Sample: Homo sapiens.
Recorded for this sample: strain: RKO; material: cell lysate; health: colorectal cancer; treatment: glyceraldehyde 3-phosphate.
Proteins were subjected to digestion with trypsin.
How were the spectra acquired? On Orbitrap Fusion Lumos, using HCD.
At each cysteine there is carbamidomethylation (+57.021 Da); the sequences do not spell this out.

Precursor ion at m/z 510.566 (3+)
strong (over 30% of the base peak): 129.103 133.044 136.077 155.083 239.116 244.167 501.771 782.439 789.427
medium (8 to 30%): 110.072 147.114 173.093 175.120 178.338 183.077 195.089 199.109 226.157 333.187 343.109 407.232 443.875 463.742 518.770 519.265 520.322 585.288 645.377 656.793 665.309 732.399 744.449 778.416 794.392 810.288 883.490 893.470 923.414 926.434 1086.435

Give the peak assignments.
110.072 immonium H, 129.103 y(1)-18, 133.044 immonium C(cam), 136.077 immonium Y, 147.114 y(1), 155.083 internal GP, 173.093 a(2), 183.077 b(2)-18, 195.089 internal HG, 226.157 y(2)-18, 244.167 y(2), 343.109 b(3)-18, 407.232 y(3), 443.875 y(11)^3+, 463.742 y(8)^2+, 518.770 y(9)-18^2+, 519.265 y(9)-17^2+, 520.322 y(4), 585.288 y(10)^2+, 656.793 y(11)-17^2+, 665.309 y(11)^2+, 732.399 y(6), 789.427 y(7)

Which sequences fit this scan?
EACDQHGPDLYPK
Match confidence: firm, 99%
Alternatives: none found